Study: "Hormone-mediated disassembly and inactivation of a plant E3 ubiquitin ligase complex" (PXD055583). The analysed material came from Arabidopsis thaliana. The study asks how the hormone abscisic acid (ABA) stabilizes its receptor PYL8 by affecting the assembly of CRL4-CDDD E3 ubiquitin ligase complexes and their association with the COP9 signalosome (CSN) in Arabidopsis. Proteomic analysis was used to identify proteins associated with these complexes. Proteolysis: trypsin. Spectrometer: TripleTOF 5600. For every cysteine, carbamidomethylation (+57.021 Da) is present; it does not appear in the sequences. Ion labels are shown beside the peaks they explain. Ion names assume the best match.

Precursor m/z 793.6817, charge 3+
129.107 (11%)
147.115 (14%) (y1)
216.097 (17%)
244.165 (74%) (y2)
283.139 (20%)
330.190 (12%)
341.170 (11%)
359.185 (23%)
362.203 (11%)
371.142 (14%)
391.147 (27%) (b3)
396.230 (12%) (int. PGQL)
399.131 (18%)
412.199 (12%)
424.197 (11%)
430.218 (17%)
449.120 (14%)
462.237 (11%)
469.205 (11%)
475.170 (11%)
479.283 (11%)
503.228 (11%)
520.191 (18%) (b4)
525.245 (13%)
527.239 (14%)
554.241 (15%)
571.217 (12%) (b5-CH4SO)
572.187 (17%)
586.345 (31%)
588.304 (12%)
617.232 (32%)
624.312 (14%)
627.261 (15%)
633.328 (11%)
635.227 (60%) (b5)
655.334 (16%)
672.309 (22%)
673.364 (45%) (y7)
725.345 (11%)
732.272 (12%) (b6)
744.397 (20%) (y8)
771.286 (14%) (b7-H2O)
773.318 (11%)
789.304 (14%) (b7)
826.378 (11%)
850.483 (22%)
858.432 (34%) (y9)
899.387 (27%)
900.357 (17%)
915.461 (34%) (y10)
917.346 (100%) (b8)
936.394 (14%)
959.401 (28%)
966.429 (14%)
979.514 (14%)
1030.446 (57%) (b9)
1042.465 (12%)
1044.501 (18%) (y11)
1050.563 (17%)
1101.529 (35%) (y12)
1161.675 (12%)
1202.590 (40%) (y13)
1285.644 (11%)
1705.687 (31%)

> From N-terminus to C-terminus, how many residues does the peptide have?
Its length is 23 residues.

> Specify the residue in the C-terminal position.
K = lysine.

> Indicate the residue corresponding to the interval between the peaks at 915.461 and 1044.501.
Delta = 129.040; match: glutamate (E) (residue mass 129.043).

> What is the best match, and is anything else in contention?
WGM(ox)EDPGQLM(ox)TGEGNASGVADPK, 0.98